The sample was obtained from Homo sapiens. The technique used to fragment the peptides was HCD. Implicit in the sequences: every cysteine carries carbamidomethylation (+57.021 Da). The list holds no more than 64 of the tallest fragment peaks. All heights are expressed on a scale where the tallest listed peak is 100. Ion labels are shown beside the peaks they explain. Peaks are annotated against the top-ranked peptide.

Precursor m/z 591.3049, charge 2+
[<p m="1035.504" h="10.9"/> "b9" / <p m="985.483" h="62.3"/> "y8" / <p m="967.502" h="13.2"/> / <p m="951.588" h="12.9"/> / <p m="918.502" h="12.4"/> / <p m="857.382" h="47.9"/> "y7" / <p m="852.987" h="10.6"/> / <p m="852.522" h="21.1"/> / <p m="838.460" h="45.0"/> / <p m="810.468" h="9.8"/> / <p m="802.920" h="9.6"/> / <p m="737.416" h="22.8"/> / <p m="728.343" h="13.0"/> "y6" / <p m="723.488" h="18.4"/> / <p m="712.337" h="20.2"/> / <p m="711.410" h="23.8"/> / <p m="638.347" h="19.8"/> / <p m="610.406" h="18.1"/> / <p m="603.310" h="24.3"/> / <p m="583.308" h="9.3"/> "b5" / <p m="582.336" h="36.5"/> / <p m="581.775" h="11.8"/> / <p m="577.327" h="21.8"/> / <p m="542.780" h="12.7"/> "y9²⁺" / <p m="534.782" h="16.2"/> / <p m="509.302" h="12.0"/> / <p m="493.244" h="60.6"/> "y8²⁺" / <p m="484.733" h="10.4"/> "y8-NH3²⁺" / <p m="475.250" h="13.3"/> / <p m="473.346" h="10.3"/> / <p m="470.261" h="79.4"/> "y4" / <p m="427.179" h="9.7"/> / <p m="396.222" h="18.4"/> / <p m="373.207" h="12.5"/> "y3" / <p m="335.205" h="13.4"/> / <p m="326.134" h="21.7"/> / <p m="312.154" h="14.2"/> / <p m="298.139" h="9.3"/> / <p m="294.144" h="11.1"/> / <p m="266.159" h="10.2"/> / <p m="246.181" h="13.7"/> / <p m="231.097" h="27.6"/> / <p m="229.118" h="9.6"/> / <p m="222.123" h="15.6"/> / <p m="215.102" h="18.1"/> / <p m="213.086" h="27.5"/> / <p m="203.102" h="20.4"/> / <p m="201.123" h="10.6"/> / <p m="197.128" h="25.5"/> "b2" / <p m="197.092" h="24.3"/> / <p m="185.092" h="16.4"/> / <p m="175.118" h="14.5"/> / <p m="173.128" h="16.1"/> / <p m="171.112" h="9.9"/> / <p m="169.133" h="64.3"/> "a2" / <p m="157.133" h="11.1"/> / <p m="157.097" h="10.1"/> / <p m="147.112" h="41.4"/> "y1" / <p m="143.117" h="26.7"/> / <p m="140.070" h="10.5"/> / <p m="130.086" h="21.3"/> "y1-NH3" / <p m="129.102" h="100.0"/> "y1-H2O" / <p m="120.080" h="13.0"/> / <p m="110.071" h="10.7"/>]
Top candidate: PVKEEEPPEK
Conf.: 99%
Modifications: none
Chemical formula: C52H84N12O19
Calculated mass: 1180.5976 Da
Matched intensity: 41%
Backbone bonds with an ion: 8 of 9
Protein match: SAP domain-containing ribonucleoprotein (SARNP, P82979)
Position in protein: 71-80
Species: Homo sapiens
Observed mass: 1180.595 Da